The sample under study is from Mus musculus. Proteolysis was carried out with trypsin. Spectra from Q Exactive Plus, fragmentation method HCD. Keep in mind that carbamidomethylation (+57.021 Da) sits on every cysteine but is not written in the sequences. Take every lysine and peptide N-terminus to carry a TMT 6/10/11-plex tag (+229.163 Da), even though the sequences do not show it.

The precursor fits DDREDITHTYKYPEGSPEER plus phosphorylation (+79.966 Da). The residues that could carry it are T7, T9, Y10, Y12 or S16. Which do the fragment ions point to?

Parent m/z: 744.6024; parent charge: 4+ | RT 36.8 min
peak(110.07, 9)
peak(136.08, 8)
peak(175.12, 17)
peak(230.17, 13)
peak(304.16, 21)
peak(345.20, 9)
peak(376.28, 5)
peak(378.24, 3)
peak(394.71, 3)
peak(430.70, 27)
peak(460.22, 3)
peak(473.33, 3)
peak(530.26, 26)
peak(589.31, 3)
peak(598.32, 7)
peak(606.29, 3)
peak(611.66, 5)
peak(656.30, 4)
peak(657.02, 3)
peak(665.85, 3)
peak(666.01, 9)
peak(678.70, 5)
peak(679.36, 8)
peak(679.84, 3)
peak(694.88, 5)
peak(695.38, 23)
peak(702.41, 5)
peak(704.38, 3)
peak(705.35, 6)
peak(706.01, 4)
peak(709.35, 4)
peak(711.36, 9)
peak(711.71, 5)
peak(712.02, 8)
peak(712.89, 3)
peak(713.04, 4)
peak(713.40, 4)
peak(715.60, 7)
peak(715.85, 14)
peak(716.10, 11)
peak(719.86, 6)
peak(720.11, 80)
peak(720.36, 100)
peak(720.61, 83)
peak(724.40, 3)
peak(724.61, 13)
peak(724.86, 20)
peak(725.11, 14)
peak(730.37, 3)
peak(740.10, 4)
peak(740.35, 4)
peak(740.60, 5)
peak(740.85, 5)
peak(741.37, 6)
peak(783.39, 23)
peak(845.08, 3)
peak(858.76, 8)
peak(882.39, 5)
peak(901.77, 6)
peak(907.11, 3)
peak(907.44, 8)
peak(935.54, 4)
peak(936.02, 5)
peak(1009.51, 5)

Supporting ion data: b12+++ at 666.01 and b14+++ at 741.37. Fit: S16, not Y12. Looking at b11+++ at 611.66, b12+++ at 666.01 and b14+++ at 741.37, the match is with S16, not with Y10. What is seen for b11+++ at 611.66, b12+++ at 666.01 and b14+++ at 741.37 fits S16 and does not fit T9. The modified residue is S16: DDREDITHTYKYPEGS[Phospho]PEER.

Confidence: very high, 99%
Fragment annotation:
* 720.36 = p-H3PO4++++ iso1
* 720.61 = p-H3PO4++++ iso2
* 720.11 = p-H3PO4++++
* 430.70 = b5++
* 530.26 = y4+
* 783.39 = y11-H3PO4++
* 304.16 = y2+
* 175.12 = y1+
* 230.17 = intact tag
* 110.07 = imm(H)
* 345.20 = b1+
* 666.01 = b12+++
* 136.08 = imm(Y)
* 598.32 = b3-H2O+
* 741.37 = b14+++
* 1009.51 = y15-H3PO4++
* 882.39 = y8-H3PO4+
* 611.66 = b11+++
* 740.60 = p-NH3++++ iso1
* 740.85 = p-NH3++++ iso2
* 740.35 = p-NH3++++
* 740.10 = p-H2O++++
* 656.30 = y6-H3PO4+
* 460.22 = b2+
* 606.29 = b8++